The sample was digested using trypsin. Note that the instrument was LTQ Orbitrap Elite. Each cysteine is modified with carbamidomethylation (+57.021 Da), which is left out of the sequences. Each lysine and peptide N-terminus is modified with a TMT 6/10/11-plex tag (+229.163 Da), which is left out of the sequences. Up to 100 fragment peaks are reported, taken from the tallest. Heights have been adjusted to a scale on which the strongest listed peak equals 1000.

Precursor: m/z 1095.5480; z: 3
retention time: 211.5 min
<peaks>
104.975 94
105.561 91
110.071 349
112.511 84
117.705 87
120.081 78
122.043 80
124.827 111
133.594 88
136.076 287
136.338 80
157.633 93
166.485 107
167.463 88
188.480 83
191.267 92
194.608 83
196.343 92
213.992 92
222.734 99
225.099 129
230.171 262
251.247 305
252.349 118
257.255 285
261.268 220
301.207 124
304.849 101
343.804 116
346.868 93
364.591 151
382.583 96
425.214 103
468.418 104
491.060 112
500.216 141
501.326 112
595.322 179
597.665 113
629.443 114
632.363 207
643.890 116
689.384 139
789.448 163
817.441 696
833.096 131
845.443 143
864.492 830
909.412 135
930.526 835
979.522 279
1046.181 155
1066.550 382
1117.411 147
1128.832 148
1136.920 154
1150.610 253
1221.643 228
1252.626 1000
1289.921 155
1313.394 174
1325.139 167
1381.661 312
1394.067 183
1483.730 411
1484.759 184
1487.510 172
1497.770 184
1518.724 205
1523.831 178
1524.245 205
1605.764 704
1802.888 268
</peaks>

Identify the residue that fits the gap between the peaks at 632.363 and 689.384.
With a residue mass of 57.021, glycine (G) matches the gap of 57.021.

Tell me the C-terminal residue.
The residue is arginine (R).

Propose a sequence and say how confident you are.
AISMGQLYGAFDPVSHEWSDGVLAVSYR [99%]

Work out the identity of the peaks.
425.214: y3 | 595.322: y5 | 864.492: y8 | 979.522: y9 | 1066.550: y10 | 1252.626: y11 | 1381.661: y12 | 1518.724: y13 | 1605.764: y14 | 301.207: b1 | 501.326: b3 | 632.363: b4 | 689.384: b5 | 817.441: b6 | 930.526: b7 | 1150.610: b9 | 1221.643: b10 | 1483.730: b12 | 789.448: a6 | 225.099: internal-SH | 110.071: H immonium | 120.081: F immonium | 136.076: Y immonium | 230.171: tag ion

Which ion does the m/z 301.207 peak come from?
The identity of the m/z 301.207 peak is b1: the first residue (A), charge 1+.